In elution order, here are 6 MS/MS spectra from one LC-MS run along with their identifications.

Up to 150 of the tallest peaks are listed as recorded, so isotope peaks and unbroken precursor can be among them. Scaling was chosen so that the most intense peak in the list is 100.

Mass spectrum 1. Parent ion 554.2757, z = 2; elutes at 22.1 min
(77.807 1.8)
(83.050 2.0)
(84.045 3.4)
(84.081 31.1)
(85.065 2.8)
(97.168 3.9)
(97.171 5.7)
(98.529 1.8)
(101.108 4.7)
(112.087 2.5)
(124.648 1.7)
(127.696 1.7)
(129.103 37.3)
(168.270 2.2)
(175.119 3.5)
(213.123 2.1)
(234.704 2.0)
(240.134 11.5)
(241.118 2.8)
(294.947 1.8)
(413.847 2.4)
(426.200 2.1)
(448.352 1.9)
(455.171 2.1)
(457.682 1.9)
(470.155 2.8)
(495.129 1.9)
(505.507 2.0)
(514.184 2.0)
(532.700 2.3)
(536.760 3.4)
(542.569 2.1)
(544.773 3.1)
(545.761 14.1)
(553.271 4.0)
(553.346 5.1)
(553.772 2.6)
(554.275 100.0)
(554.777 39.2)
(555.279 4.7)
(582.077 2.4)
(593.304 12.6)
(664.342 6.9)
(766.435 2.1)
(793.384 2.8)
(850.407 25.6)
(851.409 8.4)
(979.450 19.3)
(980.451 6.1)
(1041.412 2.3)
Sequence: KEGEAPYASR
Assignment confidence: firm, 99%
Fragment annotation:
Imm-E-H2O	84.045
Imm-K-NH3	84.081
a1	101.108
Imm-R-NH3	112.087
y1	175.119
b2-H2O	240.134
b2-NH3	241.118
b4-H2O	426.200
p-NH3++	545.761
p++	554.275
p++ isotope	554.777
p++ 2nd isotope	555.279
y5	593.304
y6	664.342
y7	793.384
y8	850.407
y8 isotope	851.409
y9	979.450
y9 isotope	980.451

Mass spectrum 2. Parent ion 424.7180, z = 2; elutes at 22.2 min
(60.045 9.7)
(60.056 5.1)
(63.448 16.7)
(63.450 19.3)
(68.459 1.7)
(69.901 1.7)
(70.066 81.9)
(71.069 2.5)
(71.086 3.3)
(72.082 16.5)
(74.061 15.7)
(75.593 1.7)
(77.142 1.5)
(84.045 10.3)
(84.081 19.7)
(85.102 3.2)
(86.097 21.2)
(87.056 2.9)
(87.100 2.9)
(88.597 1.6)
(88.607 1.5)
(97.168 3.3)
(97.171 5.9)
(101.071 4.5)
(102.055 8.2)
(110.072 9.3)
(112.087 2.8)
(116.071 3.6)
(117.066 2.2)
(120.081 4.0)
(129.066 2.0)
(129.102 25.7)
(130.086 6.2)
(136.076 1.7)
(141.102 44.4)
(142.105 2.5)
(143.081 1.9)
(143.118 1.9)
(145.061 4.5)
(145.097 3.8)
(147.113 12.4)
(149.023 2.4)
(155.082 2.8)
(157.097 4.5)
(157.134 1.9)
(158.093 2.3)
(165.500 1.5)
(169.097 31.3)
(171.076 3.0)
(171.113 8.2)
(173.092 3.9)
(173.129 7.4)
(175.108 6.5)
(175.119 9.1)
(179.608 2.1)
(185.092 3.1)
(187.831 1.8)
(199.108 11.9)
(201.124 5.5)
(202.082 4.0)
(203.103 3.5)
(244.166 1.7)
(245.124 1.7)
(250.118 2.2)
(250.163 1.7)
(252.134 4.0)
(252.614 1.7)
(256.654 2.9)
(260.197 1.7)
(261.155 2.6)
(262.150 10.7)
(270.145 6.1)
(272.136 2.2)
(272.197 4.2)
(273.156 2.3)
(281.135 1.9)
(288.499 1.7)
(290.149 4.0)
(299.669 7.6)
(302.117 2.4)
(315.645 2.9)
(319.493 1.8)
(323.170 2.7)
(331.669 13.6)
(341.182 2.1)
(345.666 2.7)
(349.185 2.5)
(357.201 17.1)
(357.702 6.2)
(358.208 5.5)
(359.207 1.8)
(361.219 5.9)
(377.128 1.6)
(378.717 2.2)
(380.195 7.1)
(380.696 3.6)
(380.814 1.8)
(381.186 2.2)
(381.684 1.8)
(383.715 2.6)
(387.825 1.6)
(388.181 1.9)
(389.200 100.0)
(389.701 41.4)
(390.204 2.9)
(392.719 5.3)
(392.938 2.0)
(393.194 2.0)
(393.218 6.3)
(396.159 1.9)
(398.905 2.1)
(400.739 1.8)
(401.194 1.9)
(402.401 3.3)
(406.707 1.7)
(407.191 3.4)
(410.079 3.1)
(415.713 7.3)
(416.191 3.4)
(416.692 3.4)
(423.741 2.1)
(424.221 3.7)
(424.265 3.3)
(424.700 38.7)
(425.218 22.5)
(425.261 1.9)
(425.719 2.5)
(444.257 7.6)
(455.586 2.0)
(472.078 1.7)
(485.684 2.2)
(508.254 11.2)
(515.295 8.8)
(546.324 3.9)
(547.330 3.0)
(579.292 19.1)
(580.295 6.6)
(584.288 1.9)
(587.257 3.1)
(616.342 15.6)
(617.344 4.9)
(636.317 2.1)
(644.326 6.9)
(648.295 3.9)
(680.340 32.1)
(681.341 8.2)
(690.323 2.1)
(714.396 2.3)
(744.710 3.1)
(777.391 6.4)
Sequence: APTAM(ox)VSR
Assignment confidence: firm, 99%
Fragment annotation:
Imm-S	60.045
Imm-P	70.066
Imm-P isotope	71.069
Imm-V	72.082
Imm-T	74.061
Imm-R-NH3	112.087
a2	141.102
a2 isotope	142.105
internal TA-CO	145.097
internal TA-H2O	155.082
y1-NH3	158.093
b2	169.097
internal PT-CO	171.113
internal TA	173.092
y1	175.119
internal PT	199.108
y2-NH3	245.124
b3-H2O	252.134
y2	262.150
b3	270.145
y5++	290.149
b4-H2O	323.170
y6-H2O++	331.669
b4	341.182
y7-CH4SO++	357.201
y7-CH4SO++ isotope	357.702
y3	361.219
y7-H2O++	380.195
y7-H2O++ isotope	380.696
y7++	389.200
y7++ isotope	389.701
y7++ 2nd isotope	390.204
p-CH4SO++	392.719
p-H2O++	415.713
b5-CH4SO	424.221
y4-CH4SO	444.257
y4	508.254
y5-CH4SO	515.295
y5	579.292
y5 isotope	580.295
y6-CH4SO	616.342
y6-CH4SO isotope	617.344
y6	680.340
y6 isotope	681.341
y7	777.391

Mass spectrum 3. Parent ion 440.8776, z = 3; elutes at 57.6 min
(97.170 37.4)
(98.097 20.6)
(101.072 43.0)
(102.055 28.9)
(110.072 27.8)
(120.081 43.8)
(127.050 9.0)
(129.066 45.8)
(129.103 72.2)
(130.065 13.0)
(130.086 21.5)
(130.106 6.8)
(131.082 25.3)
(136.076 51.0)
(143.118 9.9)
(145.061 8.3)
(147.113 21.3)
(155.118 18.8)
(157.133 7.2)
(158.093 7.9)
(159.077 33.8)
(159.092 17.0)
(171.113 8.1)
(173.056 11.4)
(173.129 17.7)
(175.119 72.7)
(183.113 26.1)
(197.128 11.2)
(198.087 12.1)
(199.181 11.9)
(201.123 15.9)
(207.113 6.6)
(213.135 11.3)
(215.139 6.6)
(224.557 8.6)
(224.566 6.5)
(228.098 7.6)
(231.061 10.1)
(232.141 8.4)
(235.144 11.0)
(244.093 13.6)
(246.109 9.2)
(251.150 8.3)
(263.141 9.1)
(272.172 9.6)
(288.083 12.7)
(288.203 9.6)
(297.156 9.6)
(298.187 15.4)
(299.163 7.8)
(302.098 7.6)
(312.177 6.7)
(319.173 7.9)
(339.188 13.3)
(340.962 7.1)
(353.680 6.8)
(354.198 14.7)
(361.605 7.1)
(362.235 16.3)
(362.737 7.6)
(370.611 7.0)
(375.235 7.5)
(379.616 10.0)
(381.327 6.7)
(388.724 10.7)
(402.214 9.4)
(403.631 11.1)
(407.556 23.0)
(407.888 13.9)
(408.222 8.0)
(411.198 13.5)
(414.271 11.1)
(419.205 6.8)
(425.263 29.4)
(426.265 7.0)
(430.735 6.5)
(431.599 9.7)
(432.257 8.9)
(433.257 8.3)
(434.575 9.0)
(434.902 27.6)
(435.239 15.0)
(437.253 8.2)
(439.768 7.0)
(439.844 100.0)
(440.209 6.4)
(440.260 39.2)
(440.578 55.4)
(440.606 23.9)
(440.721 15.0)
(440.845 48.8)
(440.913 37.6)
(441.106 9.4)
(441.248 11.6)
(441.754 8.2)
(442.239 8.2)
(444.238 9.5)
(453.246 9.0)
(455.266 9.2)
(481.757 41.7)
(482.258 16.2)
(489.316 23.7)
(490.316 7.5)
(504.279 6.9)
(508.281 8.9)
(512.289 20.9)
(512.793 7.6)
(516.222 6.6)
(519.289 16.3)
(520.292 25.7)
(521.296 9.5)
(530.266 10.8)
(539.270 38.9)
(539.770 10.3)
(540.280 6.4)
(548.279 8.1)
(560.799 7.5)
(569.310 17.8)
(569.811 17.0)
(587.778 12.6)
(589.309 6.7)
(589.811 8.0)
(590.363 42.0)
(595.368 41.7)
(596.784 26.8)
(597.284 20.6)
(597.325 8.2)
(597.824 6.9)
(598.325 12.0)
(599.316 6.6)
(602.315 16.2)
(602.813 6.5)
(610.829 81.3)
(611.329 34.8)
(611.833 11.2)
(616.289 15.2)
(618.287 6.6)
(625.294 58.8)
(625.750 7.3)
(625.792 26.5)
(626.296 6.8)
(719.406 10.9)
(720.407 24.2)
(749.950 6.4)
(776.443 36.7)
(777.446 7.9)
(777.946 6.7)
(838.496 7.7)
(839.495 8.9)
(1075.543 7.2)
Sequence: AGDDGEWTSVKR
Assignment confidence: firm, 99%
Fragment annotation:
a2	101.072
Imm-E	102.055
b2	129.066
y1-NH3	158.093
Imm-W	159.092
y1	175.119
b3	244.093
internal GDD	288.083
internal DGE	302.098
y6++	388.724
y7-H2O++	444.238
y7++	453.246
y8++	481.757
y8++ isotope	482.258
y4	489.316
y4 isotope	490.316
y9-H2O++	530.266
y9++	539.270
y9++ isotope	539.770
y10-H2O++	587.778
y5	590.363
y10++	596.784
y10++ isotope	597.284
y11-H2O++	616.289
y11++	625.294
y11++ isotope	625.792
y11++ 2nd isotope	626.296
y6	776.443
y6 isotope	777.446

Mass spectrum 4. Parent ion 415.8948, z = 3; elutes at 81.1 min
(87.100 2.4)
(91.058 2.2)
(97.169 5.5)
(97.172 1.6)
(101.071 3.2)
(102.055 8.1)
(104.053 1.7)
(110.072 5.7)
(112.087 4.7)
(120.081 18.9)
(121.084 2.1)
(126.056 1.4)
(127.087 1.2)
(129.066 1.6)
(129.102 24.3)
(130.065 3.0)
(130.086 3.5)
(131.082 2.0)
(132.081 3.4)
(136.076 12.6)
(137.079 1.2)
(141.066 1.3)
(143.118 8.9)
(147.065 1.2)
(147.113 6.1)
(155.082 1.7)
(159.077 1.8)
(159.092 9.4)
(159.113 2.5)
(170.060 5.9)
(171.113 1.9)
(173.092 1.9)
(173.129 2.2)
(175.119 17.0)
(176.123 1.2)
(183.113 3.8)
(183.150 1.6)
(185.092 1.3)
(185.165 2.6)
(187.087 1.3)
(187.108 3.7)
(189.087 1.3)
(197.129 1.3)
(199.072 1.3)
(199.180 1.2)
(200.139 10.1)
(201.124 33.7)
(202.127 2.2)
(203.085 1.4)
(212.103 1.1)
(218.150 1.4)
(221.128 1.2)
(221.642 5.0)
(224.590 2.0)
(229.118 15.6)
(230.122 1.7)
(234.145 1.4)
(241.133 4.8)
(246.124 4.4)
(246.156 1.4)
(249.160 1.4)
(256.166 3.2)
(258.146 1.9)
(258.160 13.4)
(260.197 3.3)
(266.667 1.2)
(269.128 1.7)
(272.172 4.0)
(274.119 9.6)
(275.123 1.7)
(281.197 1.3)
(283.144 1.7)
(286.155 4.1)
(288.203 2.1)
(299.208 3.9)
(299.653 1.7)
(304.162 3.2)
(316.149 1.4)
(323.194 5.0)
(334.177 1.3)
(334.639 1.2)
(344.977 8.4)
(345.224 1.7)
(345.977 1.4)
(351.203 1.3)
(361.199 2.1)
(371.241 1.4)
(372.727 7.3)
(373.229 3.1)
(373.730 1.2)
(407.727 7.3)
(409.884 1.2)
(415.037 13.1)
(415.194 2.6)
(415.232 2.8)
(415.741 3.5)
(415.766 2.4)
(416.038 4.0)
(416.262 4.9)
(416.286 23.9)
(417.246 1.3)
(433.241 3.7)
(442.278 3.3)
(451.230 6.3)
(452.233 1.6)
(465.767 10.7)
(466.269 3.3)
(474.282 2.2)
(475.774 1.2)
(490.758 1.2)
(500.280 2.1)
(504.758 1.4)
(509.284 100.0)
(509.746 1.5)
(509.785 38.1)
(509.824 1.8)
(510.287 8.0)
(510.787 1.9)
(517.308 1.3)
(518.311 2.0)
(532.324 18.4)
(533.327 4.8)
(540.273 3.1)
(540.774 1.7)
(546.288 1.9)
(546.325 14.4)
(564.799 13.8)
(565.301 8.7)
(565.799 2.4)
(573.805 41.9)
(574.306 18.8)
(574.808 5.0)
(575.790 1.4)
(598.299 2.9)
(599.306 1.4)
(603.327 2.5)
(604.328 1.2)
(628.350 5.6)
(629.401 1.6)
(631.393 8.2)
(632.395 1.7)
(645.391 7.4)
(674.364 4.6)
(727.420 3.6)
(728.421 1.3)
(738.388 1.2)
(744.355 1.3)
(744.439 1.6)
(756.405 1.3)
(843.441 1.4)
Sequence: VESWVSQVRR
Assignment confidence: firm, 99%
Fragment annotation:
Imm-Q	101.071
Imm-E	102.055
Imm-R-NH3	112.087
Imm-W	159.092
internal VS-CO	159.113
y1	175.119
y1 isotope	176.123
internal VS	187.108
a2	201.124
a2 isotope	202.127
b2	229.118
b2 isotope	230.122
internal SW-CO	246.124
internal WV-CO	258.160
internal SW	274.119
internal SW isotope	275.123
internal WV	286.155
b3	316.149
y5++	323.194
y6++	372.727
y6++ isotope	373.229
y6++ 2nd isotope	373.730
y7++	465.767
y7++ isotope	466.269
y8-H2O++	500.280
y8++	509.284
y8++ isotope	509.785
y8++ 2nd isotope	510.287
y8++ 3rd isotope	510.787
y9-H2O++	564.799
y9-H2O++ isotope	565.301
y9-H2O++ 2nd isotope	565.799
y9++	573.805
y9++ isotope	574.306
y9++ 2nd isotope	574.808
y5-NH3	628.350
y6-NH3	727.420
y6-NH3 isotope	728.421

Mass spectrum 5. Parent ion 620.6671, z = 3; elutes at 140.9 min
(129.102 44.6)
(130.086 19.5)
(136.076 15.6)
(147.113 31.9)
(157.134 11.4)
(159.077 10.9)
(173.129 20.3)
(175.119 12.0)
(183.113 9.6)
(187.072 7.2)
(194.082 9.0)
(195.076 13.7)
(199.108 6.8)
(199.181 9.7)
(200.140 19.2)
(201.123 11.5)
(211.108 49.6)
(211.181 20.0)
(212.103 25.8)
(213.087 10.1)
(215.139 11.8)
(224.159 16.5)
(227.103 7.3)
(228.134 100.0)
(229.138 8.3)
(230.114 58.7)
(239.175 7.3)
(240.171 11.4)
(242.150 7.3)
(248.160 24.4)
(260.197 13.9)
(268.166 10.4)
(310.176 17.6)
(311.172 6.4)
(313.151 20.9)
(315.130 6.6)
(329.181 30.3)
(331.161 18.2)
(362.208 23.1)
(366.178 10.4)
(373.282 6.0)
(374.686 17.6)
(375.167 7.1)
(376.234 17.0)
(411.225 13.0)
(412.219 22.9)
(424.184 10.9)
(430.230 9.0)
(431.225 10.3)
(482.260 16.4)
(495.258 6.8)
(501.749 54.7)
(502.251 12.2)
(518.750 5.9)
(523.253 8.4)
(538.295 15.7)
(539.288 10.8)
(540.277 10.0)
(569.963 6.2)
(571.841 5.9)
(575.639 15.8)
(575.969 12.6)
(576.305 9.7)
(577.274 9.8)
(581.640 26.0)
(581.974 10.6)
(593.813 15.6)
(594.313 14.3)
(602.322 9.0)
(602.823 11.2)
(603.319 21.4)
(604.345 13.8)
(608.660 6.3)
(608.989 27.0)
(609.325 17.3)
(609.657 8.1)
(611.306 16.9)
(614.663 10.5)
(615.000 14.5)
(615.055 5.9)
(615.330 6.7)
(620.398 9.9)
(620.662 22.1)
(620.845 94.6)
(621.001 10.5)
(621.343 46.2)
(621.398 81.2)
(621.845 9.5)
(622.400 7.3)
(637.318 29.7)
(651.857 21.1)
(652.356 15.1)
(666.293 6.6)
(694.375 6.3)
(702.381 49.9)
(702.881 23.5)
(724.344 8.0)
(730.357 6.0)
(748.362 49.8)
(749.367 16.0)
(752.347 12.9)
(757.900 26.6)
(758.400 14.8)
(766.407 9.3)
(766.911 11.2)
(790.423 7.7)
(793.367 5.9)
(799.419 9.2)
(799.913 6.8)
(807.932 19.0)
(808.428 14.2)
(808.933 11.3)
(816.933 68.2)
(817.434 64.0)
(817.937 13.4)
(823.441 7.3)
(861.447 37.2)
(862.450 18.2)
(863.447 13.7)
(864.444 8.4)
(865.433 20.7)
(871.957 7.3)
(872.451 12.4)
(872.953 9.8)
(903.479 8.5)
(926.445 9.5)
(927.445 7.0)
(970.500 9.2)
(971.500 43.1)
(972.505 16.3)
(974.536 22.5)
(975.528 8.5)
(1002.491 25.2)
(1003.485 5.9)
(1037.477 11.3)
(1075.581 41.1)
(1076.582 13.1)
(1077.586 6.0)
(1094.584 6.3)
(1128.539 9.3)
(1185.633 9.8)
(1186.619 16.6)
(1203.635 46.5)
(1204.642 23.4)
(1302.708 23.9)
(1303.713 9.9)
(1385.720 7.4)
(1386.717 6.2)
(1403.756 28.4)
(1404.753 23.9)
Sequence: VQTQTVQTLIHEAYTK
Assignment confidence: firm, 99%
Fragment annotation:
y1-H2O	129.102
y1-NH3	130.086
Imm-Y	136.076
y1	147.113
internal TV-CO	173.129
internal TV-H2O	183.113
a2	200.140
internal TV	201.123
b2-NH3	211.108
internal QT-H2O	212.103
internal TL	215.139
b2	228.134
b2 isotope	229.138
internal QT	230.114
y2	248.160
b3-H2O	311.172
internal TQT-H2O	313.151
b3	329.181
internal TQT	331.161
y6++	374.686
y3	411.225
internal TQTV	430.230
y7++	431.225
y4	482.260
y9++	538.295
b5-H2O	540.277
y10-NH3++	593.813
y10-NH3++ isotope	594.313
y10++	602.322
y10++ isotope	602.823
y5	611.306
p-H2O+++	614.663
p-H2O+++ isotope	615.000
p-H2O+++ 2nd isotope	615.330
y11++	651.857
y11++ isotope	652.356
y12++	702.381
y12++ isotope	702.881
y6-H2O	730.357
y6	748.362
y6 isotope	749.367
y13-NH3++	757.900
y13-NH3++ isotope	758.400
y13++	766.407
y13++ isotope	766.911
y14-H2O++	807.932
y14-H2O++ isotope	808.428
y14-H2O++ 2nd isotope	808.933
y14++	816.933
y14++ isotope	817.434
y14++ 2nd isotope	817.937
y7	861.447
y7 isotope	862.450
y7 2nd isotope	863.447
y7 3rd isotope	864.444
y15-H2O++	871.957
y15-NH3++	872.451
y15-NH3++ isotope	872.953
y8	974.536
y9	1075.581
y9 isotope	1076.582
y9 2nd isotope	1077.586
y10-H2O	1185.633
y10-NH3	1186.619
y10	1203.635
y10 isotope	1204.642
y11	1302.708
y11 isotope	1303.713
y12	1403.756
y12 isotope	1404.753

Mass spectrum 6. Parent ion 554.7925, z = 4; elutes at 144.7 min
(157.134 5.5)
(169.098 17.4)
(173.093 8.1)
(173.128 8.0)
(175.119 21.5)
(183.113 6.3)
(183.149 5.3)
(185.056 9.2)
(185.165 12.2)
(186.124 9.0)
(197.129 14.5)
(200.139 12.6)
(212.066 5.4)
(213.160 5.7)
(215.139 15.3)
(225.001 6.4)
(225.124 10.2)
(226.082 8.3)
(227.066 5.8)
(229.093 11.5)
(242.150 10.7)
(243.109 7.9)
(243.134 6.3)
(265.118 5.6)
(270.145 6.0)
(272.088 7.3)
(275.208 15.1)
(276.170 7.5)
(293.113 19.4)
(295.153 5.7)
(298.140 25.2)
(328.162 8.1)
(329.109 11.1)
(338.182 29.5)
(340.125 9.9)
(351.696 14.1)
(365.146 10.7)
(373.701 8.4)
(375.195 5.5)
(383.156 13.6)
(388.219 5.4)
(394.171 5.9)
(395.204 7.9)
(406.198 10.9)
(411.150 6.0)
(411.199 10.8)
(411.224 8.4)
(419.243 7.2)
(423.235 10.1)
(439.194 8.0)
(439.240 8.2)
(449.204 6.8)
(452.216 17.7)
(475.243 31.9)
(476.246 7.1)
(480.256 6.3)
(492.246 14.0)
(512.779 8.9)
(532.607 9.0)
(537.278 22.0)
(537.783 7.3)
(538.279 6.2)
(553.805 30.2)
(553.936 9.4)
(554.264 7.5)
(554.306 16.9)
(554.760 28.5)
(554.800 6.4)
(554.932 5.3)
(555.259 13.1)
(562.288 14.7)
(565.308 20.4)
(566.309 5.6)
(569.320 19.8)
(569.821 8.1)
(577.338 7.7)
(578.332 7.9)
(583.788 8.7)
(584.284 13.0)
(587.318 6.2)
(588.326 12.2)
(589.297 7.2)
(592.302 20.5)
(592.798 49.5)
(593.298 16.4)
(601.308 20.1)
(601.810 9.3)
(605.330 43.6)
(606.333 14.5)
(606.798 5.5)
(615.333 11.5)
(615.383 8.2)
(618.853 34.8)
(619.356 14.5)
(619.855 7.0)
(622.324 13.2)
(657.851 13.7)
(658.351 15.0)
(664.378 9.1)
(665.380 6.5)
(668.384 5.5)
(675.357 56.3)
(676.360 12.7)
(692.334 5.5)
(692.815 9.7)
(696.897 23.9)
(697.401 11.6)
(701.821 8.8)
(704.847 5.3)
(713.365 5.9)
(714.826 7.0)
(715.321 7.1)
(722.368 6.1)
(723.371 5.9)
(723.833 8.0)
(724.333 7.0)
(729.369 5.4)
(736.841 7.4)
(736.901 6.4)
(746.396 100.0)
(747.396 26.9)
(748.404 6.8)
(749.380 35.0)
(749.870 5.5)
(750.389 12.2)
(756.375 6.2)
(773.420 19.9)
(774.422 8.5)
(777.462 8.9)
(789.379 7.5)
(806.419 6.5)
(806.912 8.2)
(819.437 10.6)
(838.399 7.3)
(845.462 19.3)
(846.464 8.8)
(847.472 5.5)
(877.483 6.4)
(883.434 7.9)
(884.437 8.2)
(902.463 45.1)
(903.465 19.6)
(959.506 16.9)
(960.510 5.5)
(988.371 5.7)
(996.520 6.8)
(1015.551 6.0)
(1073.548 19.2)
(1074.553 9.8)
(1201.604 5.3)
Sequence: AKYEIPAEIQNNVASLHYR
Assignment confidence: firm, 99%
Fragment annotation:
internal PA	169.098
y1	175.119
b2-NH3	183.113
b2	200.139
internal EI-CO	215.139
internal EI-H2O	225.124
internal NN	229.093
internal IQ	242.150
internal QN	243.109
internal EI	243.134
internal YE-CO	265.118
internal YE	293.113
internal PAE	298.140
internal NNV	328.162
y2	338.182
b6++	351.696
y6++	373.701
internal YEI	406.198
internal EIPA	411.224
y7++	423.235
y3	475.243
y3 isotope	476.246
y8++	480.256
b4	492.246
y9++	537.278
y9++ isotope	537.783
a5	577.338
b5-H2O	587.318
y4	588.326
y10-H2O++	592.302
y10-NH3++	592.798
y10-NH3++ isotope	593.298
y10++	601.308
y10++ isotope	601.810
b5	605.330
b5 isotope	606.333
y11++	657.851
y11++ isotope	658.351
y5	675.357
y5 isotope	676.360
y12-H2O++	713.365
y12++	722.368
y6-NH3	729.369
y6	746.396
y6 isotope	747.396
y6 2nd isotope	748.404
y13-NH3++	749.380
b7	773.420
b7 isotope	774.422
y14++	806.419
y7	845.462
y7 isotope	846.464
y7 2nd isotope	847.472
b8	902.463
b8 isotope	903.465
y8	959.506
y8 isotope	960.510
b9	1015.551
y9	1073.548
y9 isotope	1074.553
y10	1201.604

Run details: The biological material was derived from Drosophila melanogaster. Recorded for this sample: strain: S2R+; material: cells; genotype: control knockdown (lacZ dsRNA). Enzyme: trypsin. How were the spectra acquired? On Q Exactive Plus, using HCD.